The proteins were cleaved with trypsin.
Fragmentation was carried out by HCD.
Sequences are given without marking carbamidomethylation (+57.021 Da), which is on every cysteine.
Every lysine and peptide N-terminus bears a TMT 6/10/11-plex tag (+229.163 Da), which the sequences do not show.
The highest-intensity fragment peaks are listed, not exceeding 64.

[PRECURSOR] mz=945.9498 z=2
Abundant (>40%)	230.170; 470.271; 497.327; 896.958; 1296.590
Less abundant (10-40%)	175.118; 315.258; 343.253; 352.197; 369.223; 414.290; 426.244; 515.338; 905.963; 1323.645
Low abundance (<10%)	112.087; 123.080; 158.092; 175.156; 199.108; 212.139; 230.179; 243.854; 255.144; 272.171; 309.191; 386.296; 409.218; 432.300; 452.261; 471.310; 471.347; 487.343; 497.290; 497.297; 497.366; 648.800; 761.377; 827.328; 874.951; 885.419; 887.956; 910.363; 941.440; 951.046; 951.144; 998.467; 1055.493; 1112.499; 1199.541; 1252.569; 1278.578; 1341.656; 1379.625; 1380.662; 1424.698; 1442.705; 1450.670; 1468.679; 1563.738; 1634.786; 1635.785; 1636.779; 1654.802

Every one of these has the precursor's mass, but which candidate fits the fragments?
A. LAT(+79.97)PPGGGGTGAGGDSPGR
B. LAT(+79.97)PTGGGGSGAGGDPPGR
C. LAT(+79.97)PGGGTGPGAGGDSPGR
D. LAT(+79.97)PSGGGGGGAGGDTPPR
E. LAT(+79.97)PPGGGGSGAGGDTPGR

Choice D (LAT(+79.97)PSGGGGGGAGGDTPPR). For the b and y ions, the match counts are 6 for A, 7 for B, 6 for C, 13 for D and 6 for E.

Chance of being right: 99%
Peaks accounted for:
175.118: y1
272.171: y2
369.223: y3
470.271: y4
941.440: y11
998.467: y12
1055.493: y13
1112.499: y14
1199.541: y15
1296.590: y16
648.800: y16++
343.253: b1
414.290: b2
158.092: y1-NH3
255.144: y2-NH3
352.197: y3-NH3
452.261: y4-H2O
1278.578: y16-H2O
1379.625: y17-H3PO4
1450.670: y18-H3PO4
497.327: b3-H3PO4
761.377: b5-H2O
1323.645: b15-H3PO4
1424.698: b16-H3PO4
315.258: a1
386.296: a2
896.958: prec-H3PO4++
199.108: TP internal
112.087: R-NH3 immonium
230.170: cleaved tag